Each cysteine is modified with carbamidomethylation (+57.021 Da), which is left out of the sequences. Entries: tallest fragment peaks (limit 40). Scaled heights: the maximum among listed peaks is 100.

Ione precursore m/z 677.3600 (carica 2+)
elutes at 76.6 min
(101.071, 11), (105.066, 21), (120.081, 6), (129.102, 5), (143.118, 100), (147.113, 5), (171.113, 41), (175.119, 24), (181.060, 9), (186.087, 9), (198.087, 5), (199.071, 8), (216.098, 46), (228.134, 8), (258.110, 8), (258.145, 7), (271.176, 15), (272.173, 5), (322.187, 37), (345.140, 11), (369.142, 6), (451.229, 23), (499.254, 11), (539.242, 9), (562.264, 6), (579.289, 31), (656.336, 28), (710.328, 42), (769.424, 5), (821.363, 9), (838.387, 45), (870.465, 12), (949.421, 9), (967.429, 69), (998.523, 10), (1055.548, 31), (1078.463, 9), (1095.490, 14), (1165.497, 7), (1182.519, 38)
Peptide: AGGIGGATIPESAPR
Confidence: 0.99
Other candidates: nothing close
Modifications: none; Elemental formula: C57H96N18O20; Calculated monoisotopic mass: 1352.7048 Da; Intensity explained: 17%; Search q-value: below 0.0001; Measured neutral mass: 1352.705 Da; Stretches of unproven order: A1-G3, G6-A7, P10-A13
Annotation: 1055.55 y11, 656.34 y6, 175.12 y1, 870.47 y8, 101.07 a2, 998.52 y10, 186.09 b3, 272.17 y2, 769.42 y7
Probably co-isolated: GISQEQMQEFR [z=2] - 171.11 b2, 258.15 b3, 322.19 y2, 451.23 y3, 579.29 y4, 710.33 y5, 838.39 y6, 967.43 y7, 1095.49 y8, 1182.52 y9

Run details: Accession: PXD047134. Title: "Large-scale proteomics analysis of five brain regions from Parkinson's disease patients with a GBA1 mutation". organism=Homo sapiens. Conditions of this sample: material: brain tissue; clinical group: idiopathic Parkinson's disease. The sample was digested using trypsin. Peptides were fragmented with HCD and the spectra were recorded on Q Exactive HF.